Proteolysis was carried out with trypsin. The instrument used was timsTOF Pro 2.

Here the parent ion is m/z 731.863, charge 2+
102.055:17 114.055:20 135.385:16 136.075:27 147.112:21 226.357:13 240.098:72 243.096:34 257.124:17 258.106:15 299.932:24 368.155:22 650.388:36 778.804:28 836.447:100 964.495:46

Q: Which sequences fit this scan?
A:
#1 [Acetyl]-AEQQQADYLNLK 99%

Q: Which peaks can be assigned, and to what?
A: [(147.112, "y1"), (650.388, "y5"), (836.447, "y7"), (114.055, "b1"), (243.096, "b2"), (240.098, "int EQ-H2O"), (257.124, "int QQ"), (258.106, "int EQ"), (102.055, "E immonium"), (136.075, "Y immonium")]

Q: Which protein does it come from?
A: Ubiquitin-like domain-containing protein (GSPATT00026597001, A0EG33), residues 2 to 13.

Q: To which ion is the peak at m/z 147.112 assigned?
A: That peak, m/z 147.112, is y1: the last residue (K), charge 1+.